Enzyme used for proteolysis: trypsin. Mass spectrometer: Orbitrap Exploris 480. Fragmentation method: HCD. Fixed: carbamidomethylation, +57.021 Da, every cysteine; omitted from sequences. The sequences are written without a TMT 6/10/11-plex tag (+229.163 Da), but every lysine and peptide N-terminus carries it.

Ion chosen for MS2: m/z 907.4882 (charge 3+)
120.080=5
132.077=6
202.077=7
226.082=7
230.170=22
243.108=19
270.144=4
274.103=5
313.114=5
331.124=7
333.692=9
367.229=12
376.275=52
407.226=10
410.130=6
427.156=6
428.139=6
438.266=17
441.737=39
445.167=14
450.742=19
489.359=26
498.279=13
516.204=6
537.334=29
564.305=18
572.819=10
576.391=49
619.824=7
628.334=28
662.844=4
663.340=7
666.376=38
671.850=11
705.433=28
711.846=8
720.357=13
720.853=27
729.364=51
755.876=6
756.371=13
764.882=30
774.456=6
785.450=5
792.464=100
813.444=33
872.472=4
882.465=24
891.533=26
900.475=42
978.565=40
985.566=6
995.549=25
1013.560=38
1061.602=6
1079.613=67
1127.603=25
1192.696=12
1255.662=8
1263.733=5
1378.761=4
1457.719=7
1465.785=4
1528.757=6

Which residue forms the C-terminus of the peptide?
Lysine (K)

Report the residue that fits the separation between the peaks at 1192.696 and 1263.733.
Here the gap is 71.037, a match for alanine (A) with its residue mass of 71.037.

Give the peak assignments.
y1 376.275, y2 489.359, y3 576.391, y4 705.433, y5 792.464, y6 891.533, y7 978.565, y8 1079.613, y9 1192.696, y10 1263.733, y11 1378.761, y12 1465.785, b1 367.229, b2 438.266, b3 537.334, b4 666.376, b4(2+) 333.692, b5 813.444, b5(2+) 407.226, b6 900.475, b6(2+) 450.742, b7 1013.560, b8 1127.603, b8(2+) 564.305, b9 1255.662, b9(2+) 628.334, b10(2+) 671.850, b11 1457.719, b11(2+) 729.364, b12 1528.757, b12(2+) 764.882, y5-H2O 774.456, y8-H2O 1061.602, b6-H2O 882.465, b6-H2O(2+) 441.737, b7-H2O 995.549, b7-H2O(2+) 498.279, b9-NH3(2+) 619.824, b10-H2O(2+) 662.844, b10-NH3(2+) 663.340, b11-H2O(2+) 720.357, b11-NH3(2+) 720.853, b12-H2O(2+) 755.876, b12-NH3(2+) 756.371, a5 785.450, a7 985.566, int. NQ 243.108, int. SDA 274.103, int. QSD-H2O 313.114, int. QSD 331.124, int. NQSD 445.167, Imm-F 120.080, cleaved tag 230.170

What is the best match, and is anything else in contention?
HAVEFSINQSDAITSVSESLK
Estimated confidence: firm
Alternative assignments: -

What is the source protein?
N-acetyl-alpha-D-glucosaminyl L-malate synthase (AOB46_17110, A0A0N0ZV89, Chryseobacterium indologenes), residues 136 to 156; the same sequence is also encoded elsewhere (other genes: 3).